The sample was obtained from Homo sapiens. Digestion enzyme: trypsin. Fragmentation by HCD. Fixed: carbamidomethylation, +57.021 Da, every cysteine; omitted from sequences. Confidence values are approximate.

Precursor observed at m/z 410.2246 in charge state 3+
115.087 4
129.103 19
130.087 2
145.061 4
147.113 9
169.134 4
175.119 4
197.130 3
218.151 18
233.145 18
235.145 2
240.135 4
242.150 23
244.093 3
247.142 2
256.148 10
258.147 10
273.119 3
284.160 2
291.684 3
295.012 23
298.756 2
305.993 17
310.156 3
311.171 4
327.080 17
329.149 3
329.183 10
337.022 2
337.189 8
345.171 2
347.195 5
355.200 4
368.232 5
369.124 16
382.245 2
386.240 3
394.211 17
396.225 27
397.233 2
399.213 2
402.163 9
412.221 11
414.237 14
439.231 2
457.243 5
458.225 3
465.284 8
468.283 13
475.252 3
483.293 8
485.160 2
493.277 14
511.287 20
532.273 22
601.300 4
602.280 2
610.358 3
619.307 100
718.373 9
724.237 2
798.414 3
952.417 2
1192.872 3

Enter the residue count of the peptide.
Length: 12 residues.

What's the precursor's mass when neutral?
Using (m/z − 1.00728) × 3, the mass is 1227.652 Da.

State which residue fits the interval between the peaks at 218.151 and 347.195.
A residue mass of 129.043, that of glutamate (E), matches the observed gap of 129.044.

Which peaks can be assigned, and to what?
mz,ion
129.103,y1-H2O
130.087,y1-NH3
145.061,internal SG
147.113,y1
169.134,internal VP-CO
197.130,internal VP
218.151,y2
240.135,b2-H2O
247.142,b5-H2O²⁺
256.148,b5²⁺
258.147,b2
273.119,internal SGQ
284.160,internal PVS
310.156,y6²⁺
329.149,internal QEA
329.183,y3-H2O
347.195,y3
382.245,internal KGVP
386.240,a4
396.225,b4-H2O
399.213,y8-H2O²⁺
402.163,internal SGQE
414.237,b4
457.243,y4-H2O
458.225,y4-NH3
475.252,y4
483.293,a5
493.277,b5-H2O
511.287,b5
532.273,y5
601.300,y6-H2O
602.280,y6-NH3
610.358,b6
619.307,y6
718.373,y7

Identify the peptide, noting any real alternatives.
* EKGVPVSGQEAK | 99%

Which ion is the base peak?
At m/z 619.307: y6, corresponding to the last 6 residues (SGQEAK), charge 1+.

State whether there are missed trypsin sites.
Uncut after K2; total 1.

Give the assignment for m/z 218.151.
Ion y2 is the peak at m/z 218.151: the last 2 residues (AK), charge 1+.

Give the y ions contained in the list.
y1, y2, y3, y4, y5, y6 and y7.